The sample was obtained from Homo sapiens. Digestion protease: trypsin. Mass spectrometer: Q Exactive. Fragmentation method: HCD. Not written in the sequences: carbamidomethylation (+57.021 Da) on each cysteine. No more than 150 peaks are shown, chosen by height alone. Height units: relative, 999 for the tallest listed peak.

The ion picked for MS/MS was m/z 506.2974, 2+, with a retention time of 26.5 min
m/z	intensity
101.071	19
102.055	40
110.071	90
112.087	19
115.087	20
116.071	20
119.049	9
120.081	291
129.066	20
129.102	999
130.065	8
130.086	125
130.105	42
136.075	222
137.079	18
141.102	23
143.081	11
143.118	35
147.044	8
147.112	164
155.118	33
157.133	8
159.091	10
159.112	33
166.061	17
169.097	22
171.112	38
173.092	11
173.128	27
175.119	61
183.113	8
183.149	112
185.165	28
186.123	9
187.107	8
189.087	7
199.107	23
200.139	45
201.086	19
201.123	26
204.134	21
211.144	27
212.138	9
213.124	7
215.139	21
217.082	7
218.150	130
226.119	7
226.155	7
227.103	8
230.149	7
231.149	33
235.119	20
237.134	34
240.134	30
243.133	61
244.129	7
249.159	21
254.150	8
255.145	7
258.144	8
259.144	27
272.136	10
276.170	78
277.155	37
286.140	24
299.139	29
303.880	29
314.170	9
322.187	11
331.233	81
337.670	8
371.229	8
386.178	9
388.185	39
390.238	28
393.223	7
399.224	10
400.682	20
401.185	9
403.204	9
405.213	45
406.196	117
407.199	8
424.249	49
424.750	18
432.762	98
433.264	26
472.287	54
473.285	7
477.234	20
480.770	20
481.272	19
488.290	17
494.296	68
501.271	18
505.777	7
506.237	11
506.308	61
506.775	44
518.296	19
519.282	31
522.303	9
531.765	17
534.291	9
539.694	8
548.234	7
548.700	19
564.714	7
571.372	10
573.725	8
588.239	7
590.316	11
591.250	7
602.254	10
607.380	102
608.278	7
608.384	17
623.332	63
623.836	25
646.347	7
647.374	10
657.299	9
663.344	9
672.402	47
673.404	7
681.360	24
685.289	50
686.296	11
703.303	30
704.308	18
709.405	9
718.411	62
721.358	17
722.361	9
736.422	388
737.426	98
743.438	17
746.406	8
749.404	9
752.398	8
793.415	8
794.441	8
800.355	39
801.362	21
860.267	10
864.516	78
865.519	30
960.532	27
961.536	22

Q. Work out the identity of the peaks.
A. y1 (147.11); y2 (218.15); y3 (331.23); y4 (494.30); y5 (607.38); y6 (736.42); y7 (864.52); y7++ (432.76); b2 (276.17); b3 (405.21); b4 (518.30); b5 (681.36); b6 (794.44); y1-H2O (129.10); y1-NH3 (130.09); y2-H2O (200.14); y2-NH3 (201.12); y6-H2O (718.41); y7-NH3++ (424.25); b2-NH3 (259.14); b3-NH3 (388.19); b4-NH3 (501.27); b5-H2O (663.34); EL-CO internal (215.14); KE-CO internal (230.15); KE-H2O internal (240.13); EL internal (243.13); LY-CO internal (249.16); KE internal (258.14); LY internal (277.16); KEL internal (371.23); LYL internal (390.24); ELY internal (406.20); ELYL internal (519.28); KELY internal (534.29); Imm-E (102.06); Imm-F (120.08); Imm-Y (136.08); y1-H2O isotope (130.11); Imm-Y isotope (137.08); ELY internal isotope (407.20); y7-NH3++ isotope (424.75); y7++ isotope (433.26); y5 isotope (608.38); y6 isotope (737.43); y7 isotope (865.52)

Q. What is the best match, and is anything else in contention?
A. FKELYLAK
Match probability: 99%

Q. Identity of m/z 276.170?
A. Ion: b2. m/z: 276.170. Corresponds to the first 2 residues (FK), charge 1+.

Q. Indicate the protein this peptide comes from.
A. Rab GTPase-binding effector protein 1 (RABEP1, Q15276), residues 46 to 53.